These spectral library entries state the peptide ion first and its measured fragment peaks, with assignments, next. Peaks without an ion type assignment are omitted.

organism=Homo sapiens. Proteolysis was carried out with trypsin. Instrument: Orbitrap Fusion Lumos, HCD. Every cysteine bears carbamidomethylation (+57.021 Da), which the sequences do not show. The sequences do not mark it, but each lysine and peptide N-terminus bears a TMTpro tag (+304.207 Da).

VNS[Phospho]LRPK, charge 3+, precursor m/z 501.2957
468.637  1.00 precursor-H3PO4^3
548.373  0.94 y2
305.215  0.62 intact tag
451.320  0.52 y1
404.283  0.38 b1
409.283  0.29 y4^2
428.770  0.25 b5-H3PO4^2
274.690  0.23 y2^2
587.347  0.22 b3-H3PO4
376.288  0.15 a1
518.326  0.14 b2
1000.622  0.11 y6-H3PO4
112.087  0.10 immonium R-NH3
700.432  0.09 b4-H3PO4
Posterior probability: 0.99

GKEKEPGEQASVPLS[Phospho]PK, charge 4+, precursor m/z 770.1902
548.373  1.00 y2
617.394  0.53 y3-H3PO4
827.531  0.48 y5-H3PO4
451.320  0.39 y1
685.395  0.32 b11^3
656.384  0.30 b10^3
632.705  0.26 b9^3
305.215  0.24 intact tag
309.201  0.24 y3-H3PO4^2
274.690  0.23 y2^2
463.258  0.23 y5^2
742.967  0.21 b5^2
414.269  0.18 y5-H3PO4^2
1018.583  0.18 b11-H2O^2
1027.589  0.17 b11^2
183.149  0.17 internal-PL-CO
378.143  0.16 internal-PLS[Phospho]
884.524  0.16 b8^2
730.479  0.14 y4-H3PO4
365.743  0.14 y4-H3PO4^2
948.553  0.14 b9^2
590.019  0.13 b8^3
984.072  0.13 b10^2
211.144  0.11 internal-PL
925.508  0.07 y5
495.647  0.07 b5^3
718.418  0.05 b12^3
1484.924  0.05 b5
715.372  0.04 y3
678.445  0.04 b4^2
Posterior probability: 0.99

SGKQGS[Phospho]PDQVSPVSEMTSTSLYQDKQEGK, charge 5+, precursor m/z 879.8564
871.441  1.00 b11-H2O^2
568.339  0.92 b6-H3PO4^2
802.450  0.52 y8^2
508.341  0.48 y2
836.931  0.45 b10^2
451.320  0.42 y1
723.367  0.41 b8^2
787.397  0.39 b9^2
831.458  0.34 b11-H3PO4^2
738.408  0.33 b9-H3PO4^2
674.379  0.33 b8-H3PO4^2
169.133  0.29 internal-PV-CO
305.214  0.29 intact tag
787.943  0.27 b10-H3PO4^2
902.508  0.26 y10^2
505.318  0.25 b4^2
599.376  0.24 y5^2
656.889  0.21 y6^2
997.050  0.21 y12^2 iso1
266.150  0.20 internal-VSP-H2O
637.384  0.20 y3
284.160  0.20 internal-VSP
765.442  0.18 y4
1135.671  0.18 b6-H3PO4
858.992  0.17 y9^2
413.203  0.17 internal-PVSE
720.919  0.17 y7^2
1047.068  0.17 y13^2
979.009  0.16 b13^2 iso1
996.549  0.15 y12^2
953.031  0.14 y11^2
341.145  0.13 internal-PDQ
441.288  0.13 b3^2
197.128  0.13 internal-PV
978.507  0.12 b13^2
136.076  0.11 immonium Y
217.082  0.11 internal-SE
1086.545  0.10 b15^2
1013.018  0.10 b14-H2O^2
258.108  0.09 internal-QE
Posterior probability: 0.99

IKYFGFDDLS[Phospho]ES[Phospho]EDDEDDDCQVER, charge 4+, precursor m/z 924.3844
797.941  1.00 b8^2
305.215  0.63 intact tag
136.076  0.56 immonium Y
175.119  0.54 y1
691.319  0.54 y5
1036.399  0.41 y8
120.081  0.40 immonium F
806.346  0.38 y6
418.299  0.31 b1
580.870  0.30 b4^2
740.427  0.30 b7^2
304.162  0.29 y2
921.373  0.29 y7
507.336  0.25 b3^2
1280.469  0.24 y10
682.914  0.22 b6^2
403.230  0.20 y3
1165.442  0.19 y9
1147.432  0.17 y9-H2O
609.381  0.17 b5^2
425.804  0.16 b2^2
1395.495  0.16 y11
888.992  0.14 b10-H3PO4^2
245.077  0.14 internal-ED
531.290  0.13 y4
Posterior probability: 0.99